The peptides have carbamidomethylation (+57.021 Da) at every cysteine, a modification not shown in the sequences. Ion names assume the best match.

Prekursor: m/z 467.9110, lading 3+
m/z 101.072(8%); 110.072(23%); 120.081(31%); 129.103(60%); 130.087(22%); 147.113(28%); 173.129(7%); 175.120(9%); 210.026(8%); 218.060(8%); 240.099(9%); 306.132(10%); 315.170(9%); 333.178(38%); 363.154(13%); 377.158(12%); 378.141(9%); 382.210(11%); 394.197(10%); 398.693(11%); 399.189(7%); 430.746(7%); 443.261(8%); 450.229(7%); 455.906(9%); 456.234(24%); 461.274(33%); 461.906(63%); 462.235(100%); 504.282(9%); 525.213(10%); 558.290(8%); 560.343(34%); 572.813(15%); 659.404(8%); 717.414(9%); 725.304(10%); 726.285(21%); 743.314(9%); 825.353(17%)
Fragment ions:
101.07 → a1
110.07 → H immonium
120.08 → F immonium
129.10 → y1-H2O
130.09 → y1-NH3
147.11 → y1
240.10 → b2-H2O
306.13 → b5-H2O++
315.17 → y3-H2O
333.18 → y3
363.15 → b6-H2O++
377.16 → b3-H2O
378.14 → b3-NH3
382.21 → y10+++
430.75 → y8++
443.26 → y4-H2O
461.27 → y4
461.91 → precursor-H2O+++
462.24 → precursor-NH3+++
504.28 → y9++
525.21 → b4-NH3
560.34 → y5
572.81 → y10++
659.40 → y6
725.30 → b6-H2O
726.29 → b6-NH3
743.31 → b6
825.35 → b7-NH3
Top candidate: QEHFSNVVKGEK (prob. 99%)
Modifications: none
Elemental formula: C61H96N18O20
Error: +4.5 ppm
Cleavages seen: 8 of 11
Neutral mass: 1400.711 Da
Order not fixed by the main ion series: Q1-E2, S5-N6, G10-E11

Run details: Organism(s): Homo sapiens. Sample details: strain: HUVEC; material: endothelial cell lysate immunoprecipitate; treatment: VEGF; time: 10 min; extract: control IP (mouse IgG); method: nanoLC-MS/MS Q Exactive, label-free DDA. Fragmentation | HCD.